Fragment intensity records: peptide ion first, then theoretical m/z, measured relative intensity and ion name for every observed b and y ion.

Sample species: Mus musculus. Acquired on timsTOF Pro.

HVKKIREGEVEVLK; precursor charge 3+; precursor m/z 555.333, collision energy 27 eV
359.265 [69%] (y3); 365.230 [39%] (b3); 488.308 [58%] (y4); 539.312 [64%] (b9^2); 587.376 [54%] (y5); 588.846 [67%] (b10^2);
650.385 [96%] (y11^2); 653.367 [100%] (b11^2); 702.902 [88%] (b12^2); 714.433 [78%] (y12^2); 759.444 [65%] (b13^2); 763.967 [51%] (y13^2);
902.483 [45%] (y8); 948.574 [89%] (b8)

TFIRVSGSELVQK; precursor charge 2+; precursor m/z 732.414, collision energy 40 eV
374.240 [78%] (y3); 487.324 [43%] (y4); 617.377 [100%] (b5); 703.398 [76%] (y6); 704.409 [41%] (b6); 761.430 [71%] (b7);
847.452 [9%] (y8); 848.462 [24%] (b8); 946.520 [13%] (y9); 977.505 [43%] (b9); 1090.589 [53%] (b10)

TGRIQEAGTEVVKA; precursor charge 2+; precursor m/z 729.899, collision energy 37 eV
315.178 [54%] (b3); 317.218 [83%] (y3); 416.287 [42%] (y4); 428.262 [40%] (b4); 545.329 [89%] (y5); 556.320 [75%] (b5);
646.377 [38%] (y6); 685.363 [67%] (b6); 703.398 [77%] (y7); 756.400 [100%] (b7); 774.436 [80%] (y8); 813.421 [57%] (b8);
903.478 [23%] (y9); 914.469 [48%] (b9); 1043.512 [84%] (b10)